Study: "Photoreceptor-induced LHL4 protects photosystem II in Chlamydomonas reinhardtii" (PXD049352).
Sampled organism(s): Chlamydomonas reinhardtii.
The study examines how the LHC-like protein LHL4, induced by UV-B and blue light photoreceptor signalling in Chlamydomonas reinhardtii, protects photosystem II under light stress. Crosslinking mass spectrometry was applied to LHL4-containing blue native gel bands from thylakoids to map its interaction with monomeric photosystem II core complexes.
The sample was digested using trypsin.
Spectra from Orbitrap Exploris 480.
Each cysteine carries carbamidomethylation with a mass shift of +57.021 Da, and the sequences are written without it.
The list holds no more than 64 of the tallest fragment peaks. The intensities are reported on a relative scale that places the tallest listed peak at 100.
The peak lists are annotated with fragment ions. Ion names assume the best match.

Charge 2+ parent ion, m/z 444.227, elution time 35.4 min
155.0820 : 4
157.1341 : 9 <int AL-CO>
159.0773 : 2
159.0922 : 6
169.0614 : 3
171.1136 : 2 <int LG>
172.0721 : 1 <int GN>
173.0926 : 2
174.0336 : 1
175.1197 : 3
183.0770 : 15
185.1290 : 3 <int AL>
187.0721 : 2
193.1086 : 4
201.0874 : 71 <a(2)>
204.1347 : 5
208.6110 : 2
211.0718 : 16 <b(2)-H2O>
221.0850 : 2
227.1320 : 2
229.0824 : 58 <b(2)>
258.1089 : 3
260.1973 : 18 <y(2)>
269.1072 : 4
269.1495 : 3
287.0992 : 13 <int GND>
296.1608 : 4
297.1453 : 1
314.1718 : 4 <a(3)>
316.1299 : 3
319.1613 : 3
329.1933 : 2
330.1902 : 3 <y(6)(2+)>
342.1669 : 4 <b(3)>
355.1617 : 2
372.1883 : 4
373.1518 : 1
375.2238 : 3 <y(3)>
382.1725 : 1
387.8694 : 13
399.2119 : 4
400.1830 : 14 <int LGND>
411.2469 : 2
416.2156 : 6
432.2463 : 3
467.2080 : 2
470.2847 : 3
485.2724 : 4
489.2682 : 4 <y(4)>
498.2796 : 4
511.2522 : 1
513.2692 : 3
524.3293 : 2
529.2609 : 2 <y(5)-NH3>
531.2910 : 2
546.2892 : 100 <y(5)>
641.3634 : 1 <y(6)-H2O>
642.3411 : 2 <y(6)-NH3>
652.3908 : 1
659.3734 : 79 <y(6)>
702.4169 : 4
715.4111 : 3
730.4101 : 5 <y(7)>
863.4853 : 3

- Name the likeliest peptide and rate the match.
  [Acetyl]-DALGNDIK, fairly confident

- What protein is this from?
  Cytochrome b6-f complex iron-sulfur subunit, chloroplastic (petC, P49728), residues 84 to 91.